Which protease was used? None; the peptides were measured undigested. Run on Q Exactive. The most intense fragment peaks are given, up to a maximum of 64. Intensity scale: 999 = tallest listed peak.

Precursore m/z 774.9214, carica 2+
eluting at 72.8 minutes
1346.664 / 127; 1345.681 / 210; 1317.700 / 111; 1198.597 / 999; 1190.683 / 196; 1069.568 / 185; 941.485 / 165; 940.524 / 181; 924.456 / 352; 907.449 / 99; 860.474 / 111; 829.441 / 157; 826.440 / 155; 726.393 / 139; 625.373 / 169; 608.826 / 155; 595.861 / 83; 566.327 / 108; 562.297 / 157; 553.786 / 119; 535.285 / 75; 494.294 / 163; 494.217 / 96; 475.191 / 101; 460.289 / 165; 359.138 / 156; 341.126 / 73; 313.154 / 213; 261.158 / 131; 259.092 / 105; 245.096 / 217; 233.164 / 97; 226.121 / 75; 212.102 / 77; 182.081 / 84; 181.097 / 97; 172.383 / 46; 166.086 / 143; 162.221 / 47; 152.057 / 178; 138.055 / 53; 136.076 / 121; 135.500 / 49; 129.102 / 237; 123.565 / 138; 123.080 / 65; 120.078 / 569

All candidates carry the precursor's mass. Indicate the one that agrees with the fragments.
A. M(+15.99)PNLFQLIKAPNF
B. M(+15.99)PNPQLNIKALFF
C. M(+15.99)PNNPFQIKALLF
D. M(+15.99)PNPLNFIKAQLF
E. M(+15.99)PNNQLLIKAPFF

B fits best. b and y ions matched to peaks: 5 for A, 9 for B, 5 for C, 5 for D and 6 for E.

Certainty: secure
Matched peaks:
* 166.09 = y1
* 313.15 = y2
* 625.37 = y5
* 1190.68 = y10
* 595.86 = y10++
* 245.10 = b2
* 359.14 = b3
* 924.46 = b8
* 562.30 = b10++
* 181.10 = b2-CH4SO
* 341.13 = b3-H2O
* 907.45 = b8-NH3
* 553.79 = b10-NH3++
* 460.29 = internal-KALF
* 566.33 = internal-PQLNI